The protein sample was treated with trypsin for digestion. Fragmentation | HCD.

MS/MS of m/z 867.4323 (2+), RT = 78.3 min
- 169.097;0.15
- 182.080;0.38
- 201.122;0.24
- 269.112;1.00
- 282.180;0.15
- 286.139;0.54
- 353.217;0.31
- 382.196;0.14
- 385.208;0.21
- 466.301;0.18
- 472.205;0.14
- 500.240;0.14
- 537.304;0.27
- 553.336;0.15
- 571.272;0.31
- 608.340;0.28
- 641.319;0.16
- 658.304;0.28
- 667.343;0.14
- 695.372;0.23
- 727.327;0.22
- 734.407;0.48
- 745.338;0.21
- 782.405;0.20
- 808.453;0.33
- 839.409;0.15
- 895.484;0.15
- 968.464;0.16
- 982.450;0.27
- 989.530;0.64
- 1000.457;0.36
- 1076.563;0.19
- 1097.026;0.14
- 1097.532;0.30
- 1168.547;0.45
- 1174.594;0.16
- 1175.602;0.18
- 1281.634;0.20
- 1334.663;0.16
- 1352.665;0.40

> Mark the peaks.
182.080 -> y1 +Y, 269.112 -> y2 +S, 382.196 -> y3 +L, 734.407 -> y7, 989.530 -> y10 +PSA, 1076.563 -> y11 +S, 286.139 -> b3 +GDI, 385.208 -> b4 +V, 500.240 -> b5 +D, 571.272 -> b6 +A, 658.304 -> b7 +S, 745.338 -> b8 +S, 1000.457 -> b11 +PSA, 1168.547 -> b13 +PA, 1281.634 -> b14 +I, 1352.665 -> b15 +A, 727.327 -> b8-H2O, 982.450 -> b11-H2O, 1334.663 -> b15-H2O, 169.097 -> int. AP, 201.122 -> int. LS, 282.180 -> int. PAI, 353.217 -> int. APAI, 466.301 -> int. PAIAL, 537.304 -> int. PSAPAI, 553.336 -> int. PAIALS

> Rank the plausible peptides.
- GDIVDASSPSAPAIALSY: 99%

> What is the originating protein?
Multifunctional tryptophan biosynthesis protein (RHTO0S_04e02388g, A0A061ANN7, Rhodotorula toruloides), residues 340 to 357; the same sequence is also encoded elsewhere (other genes: 3).

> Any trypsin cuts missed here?
None present.

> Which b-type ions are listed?
b3, b4, b5, b6, b7, b8, b11, b13, b14 and b15.

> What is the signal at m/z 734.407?
For m/z 734.407, the assignment is y7: the last 7 residues (PAIALSY), charge 1+.